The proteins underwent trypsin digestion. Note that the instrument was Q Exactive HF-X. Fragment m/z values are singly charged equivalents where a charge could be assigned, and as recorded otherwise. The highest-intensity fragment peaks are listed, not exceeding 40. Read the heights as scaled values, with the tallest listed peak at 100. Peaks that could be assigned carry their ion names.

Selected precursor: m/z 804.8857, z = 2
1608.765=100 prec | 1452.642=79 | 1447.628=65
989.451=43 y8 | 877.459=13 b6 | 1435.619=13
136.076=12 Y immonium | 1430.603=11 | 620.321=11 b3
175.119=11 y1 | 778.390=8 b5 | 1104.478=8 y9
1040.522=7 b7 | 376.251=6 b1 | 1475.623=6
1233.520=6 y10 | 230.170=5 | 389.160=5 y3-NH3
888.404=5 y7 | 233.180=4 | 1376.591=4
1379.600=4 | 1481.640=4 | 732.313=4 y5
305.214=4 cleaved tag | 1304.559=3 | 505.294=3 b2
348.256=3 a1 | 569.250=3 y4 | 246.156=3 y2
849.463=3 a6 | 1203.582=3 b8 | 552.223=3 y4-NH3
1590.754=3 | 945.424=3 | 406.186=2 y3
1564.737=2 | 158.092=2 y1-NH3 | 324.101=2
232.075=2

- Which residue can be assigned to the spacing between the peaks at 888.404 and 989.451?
  The interval measures 101.047 and matches threonine (T), residue mass 101.048.

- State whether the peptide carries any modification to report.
  Yes, the peptide bears a TMTpro tag on the N-terminus and carbamidomethylation on C9.

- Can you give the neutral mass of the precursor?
  1607.757 Da. Working: subtract the proton mass 1.00728 from the m/z, then multiply by 2.

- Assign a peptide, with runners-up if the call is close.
  1) [TMTpro]-AEDTGVYYC[Carbamidomethyl]AR	0.99

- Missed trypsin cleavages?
  No, none.

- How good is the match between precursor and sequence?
  The calculated m/z equals 804.8860; accordingly, the error equals -0.4 ppm.

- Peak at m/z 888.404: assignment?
  It is y7 at m/z 888.404: the last 7 residues (GVYYCAR), charge 1+.

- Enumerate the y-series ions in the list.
  y1, y2, y3, y4, y5, y7, y8, y9 and y10.